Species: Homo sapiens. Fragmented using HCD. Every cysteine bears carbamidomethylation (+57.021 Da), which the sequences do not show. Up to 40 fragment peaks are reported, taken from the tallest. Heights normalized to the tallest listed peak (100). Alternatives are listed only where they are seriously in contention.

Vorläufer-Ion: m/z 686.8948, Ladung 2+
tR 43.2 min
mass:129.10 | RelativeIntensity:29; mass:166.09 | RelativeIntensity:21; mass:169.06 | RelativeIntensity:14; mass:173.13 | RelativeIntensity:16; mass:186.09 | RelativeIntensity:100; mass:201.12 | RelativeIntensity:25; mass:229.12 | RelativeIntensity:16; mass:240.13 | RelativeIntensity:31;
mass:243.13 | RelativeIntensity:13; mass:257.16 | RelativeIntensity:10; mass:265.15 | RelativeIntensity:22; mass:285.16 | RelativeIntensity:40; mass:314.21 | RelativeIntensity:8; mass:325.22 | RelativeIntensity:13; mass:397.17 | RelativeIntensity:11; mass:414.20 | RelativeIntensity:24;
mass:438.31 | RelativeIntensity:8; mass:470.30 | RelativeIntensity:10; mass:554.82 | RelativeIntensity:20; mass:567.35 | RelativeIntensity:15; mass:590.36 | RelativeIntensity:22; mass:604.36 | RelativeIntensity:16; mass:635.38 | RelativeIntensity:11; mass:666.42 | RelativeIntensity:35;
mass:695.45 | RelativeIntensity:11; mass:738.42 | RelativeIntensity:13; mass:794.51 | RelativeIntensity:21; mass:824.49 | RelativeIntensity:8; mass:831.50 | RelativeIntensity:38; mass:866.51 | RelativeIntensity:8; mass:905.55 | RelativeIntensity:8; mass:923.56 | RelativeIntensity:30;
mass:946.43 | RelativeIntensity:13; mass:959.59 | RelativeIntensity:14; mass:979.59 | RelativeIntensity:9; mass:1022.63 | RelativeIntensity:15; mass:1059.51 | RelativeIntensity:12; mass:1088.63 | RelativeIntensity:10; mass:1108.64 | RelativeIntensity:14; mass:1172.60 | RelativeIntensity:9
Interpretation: ANVEKPVKLEVF 0.99
Mods: none
Formula: C64H105N15O18
Calculated monoisotopic mass: 1371.7762 Da
Precursor error: -0.8 ppm
Share of listed intensity explained: 70%
Annotated peaks: y(1) = 166.09; b(2)-NH3 = 169.06; b(2) = 186.09; int. VE-CO = 201.12; int. VE = 229.12; int. LE = 243.13; a(3) = 257.16; y(2) = 265.15; b(3) = 285.16; int. KPV = 325.22; b(4)-NH3 = 397.17; b(4) = 414.20; int. PVKL = 438.31; int. VKLE = 470.30; b(10) 2+ = 554.82; int. PVKLE = 567.35; b(11) 2+ = 604.36; y(5) = 635.38; int. PVKLEV = 666.42; b(7) = 738.42; y(7) = 831.50; b(8) = 866.51; y(8) = 959.59; b(9) = 979.59; y(9) = 1088.63; b(10) = 1108.64